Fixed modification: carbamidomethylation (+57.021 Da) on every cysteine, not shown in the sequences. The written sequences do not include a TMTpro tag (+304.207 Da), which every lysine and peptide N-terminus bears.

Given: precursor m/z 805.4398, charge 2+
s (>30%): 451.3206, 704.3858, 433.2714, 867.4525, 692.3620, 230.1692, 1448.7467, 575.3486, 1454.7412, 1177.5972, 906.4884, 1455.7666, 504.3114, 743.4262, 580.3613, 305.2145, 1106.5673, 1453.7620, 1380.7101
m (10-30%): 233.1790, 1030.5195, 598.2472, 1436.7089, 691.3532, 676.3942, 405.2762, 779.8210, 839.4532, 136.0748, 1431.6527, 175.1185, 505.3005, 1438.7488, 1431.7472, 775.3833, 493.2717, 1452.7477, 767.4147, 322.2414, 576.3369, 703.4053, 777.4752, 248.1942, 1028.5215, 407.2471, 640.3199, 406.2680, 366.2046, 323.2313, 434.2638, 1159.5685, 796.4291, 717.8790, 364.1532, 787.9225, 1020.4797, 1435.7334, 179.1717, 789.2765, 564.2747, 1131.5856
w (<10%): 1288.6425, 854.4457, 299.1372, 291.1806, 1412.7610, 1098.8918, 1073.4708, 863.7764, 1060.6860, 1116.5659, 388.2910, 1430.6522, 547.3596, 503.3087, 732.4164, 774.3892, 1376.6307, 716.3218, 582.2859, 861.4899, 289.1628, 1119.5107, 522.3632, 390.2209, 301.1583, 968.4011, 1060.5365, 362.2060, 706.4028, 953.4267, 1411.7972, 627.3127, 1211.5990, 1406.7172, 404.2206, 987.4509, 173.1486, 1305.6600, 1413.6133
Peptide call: QAAEYYEK
Assignment confidence: confident
Modified residues: only the fixed ones
Formula: C61[13C]14H114N12[15N]4O22
Calculated monoisotopic mass: 1608.8645 Da
Precursor error: +0.4 ppm
Cleavages seen: 7 of 7
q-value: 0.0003
Source protein: Interferon-induced protein with tetratricopeptide repeats 5 (IFIT5, Q13325)
Protein positions: 453-460
Order not shown by the fragments: none
Identified fragments: Y immonium 136.0748; tag ion 305.2145; internal AEY 364.1532; a1 405.2762; b1 433.2714; y1 451.3206; b2 504.3114; a3 547.3596; b3 575.3486; y2 580.3613; a4 676.3942; b4 704.3858; y3 743.4262; prec-H2O^2 796.4291; a5 839.4532; b5 867.4525; y4 906.4884; b6 1030.5195; y6 1106.5673; b7 1159.5685; y7 1177.5972

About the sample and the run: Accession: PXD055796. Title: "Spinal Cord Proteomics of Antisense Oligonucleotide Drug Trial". The sample was prepared from Homo sapiens. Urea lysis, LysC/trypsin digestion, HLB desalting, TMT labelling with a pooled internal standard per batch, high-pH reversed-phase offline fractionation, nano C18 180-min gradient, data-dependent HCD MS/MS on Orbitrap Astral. Sample details: run type: fraction series; material: spinal cord tissue; extract: high-pH reversed-phase peptide fraction; fraction: 62. Digest: trypsin. Mass spectrometer: Orbitrap Astral. Fragmentation method: HCD.